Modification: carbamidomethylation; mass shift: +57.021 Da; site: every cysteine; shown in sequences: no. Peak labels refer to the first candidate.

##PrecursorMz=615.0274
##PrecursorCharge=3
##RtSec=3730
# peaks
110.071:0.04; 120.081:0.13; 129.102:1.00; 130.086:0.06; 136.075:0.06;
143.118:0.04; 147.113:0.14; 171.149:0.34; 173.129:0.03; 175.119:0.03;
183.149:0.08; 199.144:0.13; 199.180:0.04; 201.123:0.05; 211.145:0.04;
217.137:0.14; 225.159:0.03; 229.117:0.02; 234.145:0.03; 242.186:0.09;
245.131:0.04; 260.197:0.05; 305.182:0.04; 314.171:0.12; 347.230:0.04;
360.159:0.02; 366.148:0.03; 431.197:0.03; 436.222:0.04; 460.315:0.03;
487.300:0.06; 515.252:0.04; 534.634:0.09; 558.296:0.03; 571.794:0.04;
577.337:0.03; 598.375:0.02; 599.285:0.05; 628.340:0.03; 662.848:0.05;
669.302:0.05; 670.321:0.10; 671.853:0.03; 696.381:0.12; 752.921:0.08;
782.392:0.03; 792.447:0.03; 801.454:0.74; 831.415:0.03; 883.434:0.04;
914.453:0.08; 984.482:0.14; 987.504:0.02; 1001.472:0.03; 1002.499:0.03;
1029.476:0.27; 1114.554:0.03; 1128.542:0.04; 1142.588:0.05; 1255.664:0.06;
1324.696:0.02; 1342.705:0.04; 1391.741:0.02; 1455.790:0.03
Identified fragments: 147.113 = y1 +K | 260.197 = y2 +L | 347.230 = y3 +S | 460.315 = y4 +L | 1391.741 = y12 | 696.381 = y12²⁺ | 752.921 = y13²⁺ +L | 801.454 = y14²⁺ +P | 534.634 = y14³⁺ | 577.337 = y15³⁺ +K | 242.186 = b2 +LK | 792.447 = b14²⁺ | 129.102 = y1-H2O | 130.086 = y1-NH3 | 225.159 = b2-NH3 | 120.081 = imm F
Likeliest peptide: LKPLGEAEREFILSLK
How sure: high
Also possible: none
Modified residues: none | Elemental formula: C85H143N21O24 | Precursor mass error: -0.6 ppm | Intensity explained: 49% | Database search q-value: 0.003 | From protein: Neurolysin, mitochondrial (Nln, Q91YP2) | Location: 326-341 | Species: Mus musculus | Measured neutral mass: 1842.060 Da | Residues whose order the peaks leave open: G5-I12

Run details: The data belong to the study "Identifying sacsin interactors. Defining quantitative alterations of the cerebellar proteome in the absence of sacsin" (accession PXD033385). Species in the dataset: Homo sapiens and Mus musculus. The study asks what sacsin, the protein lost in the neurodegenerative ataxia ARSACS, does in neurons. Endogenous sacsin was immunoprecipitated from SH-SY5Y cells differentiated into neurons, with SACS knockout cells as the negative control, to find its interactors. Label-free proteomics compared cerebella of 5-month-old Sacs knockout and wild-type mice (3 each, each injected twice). Cleaved with trypsin. Fragmentation by HCD.